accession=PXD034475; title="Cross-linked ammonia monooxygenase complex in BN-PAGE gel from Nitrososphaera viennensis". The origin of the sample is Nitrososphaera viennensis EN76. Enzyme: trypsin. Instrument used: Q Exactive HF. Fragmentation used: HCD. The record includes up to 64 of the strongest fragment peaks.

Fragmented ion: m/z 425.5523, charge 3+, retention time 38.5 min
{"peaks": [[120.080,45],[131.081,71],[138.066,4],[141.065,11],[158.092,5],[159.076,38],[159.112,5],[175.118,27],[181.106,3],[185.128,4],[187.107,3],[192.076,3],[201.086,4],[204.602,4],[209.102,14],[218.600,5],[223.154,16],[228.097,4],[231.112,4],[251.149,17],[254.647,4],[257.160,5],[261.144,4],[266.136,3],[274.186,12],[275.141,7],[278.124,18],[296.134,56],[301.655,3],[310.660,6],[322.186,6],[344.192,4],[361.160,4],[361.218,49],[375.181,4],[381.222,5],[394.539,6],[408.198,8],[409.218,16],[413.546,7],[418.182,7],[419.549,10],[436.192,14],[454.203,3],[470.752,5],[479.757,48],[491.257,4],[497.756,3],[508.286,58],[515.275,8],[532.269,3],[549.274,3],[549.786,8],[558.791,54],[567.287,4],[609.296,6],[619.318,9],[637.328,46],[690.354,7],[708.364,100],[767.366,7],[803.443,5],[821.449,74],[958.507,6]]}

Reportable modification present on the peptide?
Nope.

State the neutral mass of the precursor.
1273.635 Da, from (m/z − 1.00728) × 3.

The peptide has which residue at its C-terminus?
Arginine, written R.

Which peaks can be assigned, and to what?
* 120.08 = Imm-F
* 131.08 = a2+
* 141.07 = b2-H2O+
* 158.09 = y1-NH3+
* 159.08 = b2+
* 159.11 = int. SV-CO
* 175.12 = y1+
* 181.11 = int. AH-CO
* 185.13 = int. LA
* 187.11 = int. SV
* 201.09 = int. AE
* 209.10 = int. AH
* 218.60 = b5-H2O++
* 223.15 = int. HL-CO
* 228.10 = b3-H2O+
* 251.15 = int. HL
* 254.65 = y4++
* 257.16 = y2-NH3+
* 274.19 = y2+
* 275.14 = b6-H2O++
* 278.12 = int. SAH-H2O
* 296.13 = int. SAH
* 310.66 = b7-H2O++
* 322.19 = int. AHL
* 344.19 = y3-NH3+
* 361.22 = y3+
* 375.18 = b8-H2O++
* 409.22 = int. SAHL
* 419.55 = parent-H2O+++
* 436.19 = b5-H2O+
* 454.20 = b5+
* 470.75 = y8-H2O++
* 479.76 = y8++
* 491.26 = y4-NH3+
* 508.29 = y4+
* 515.28 = y9++
* 549.27 = b6-H2O+
* 549.79 = y10-H2O++
* 558.79 = y10++
* 567.29 = b6+
* 619.32 = y5-H2O+
* 637.33 = y5+
* 690.35 = y6-H2O+
* 708.36 = y6+
* 767.37 = b8+
* 803.44 = y7-H2O+
* 821.45 = y7+
* 958.51 = y8+

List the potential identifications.
GTSAHLAEFSVR
Conf.: 0.99

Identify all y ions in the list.
y1, y2, y3, y4, y5, y6, y7, y8, y9 and y10.

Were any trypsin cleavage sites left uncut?
None were missed.

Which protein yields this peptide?
Nitrogen regulatory protein P-II (NVIE_013340, A0A060HPU0), residues 49 to 60.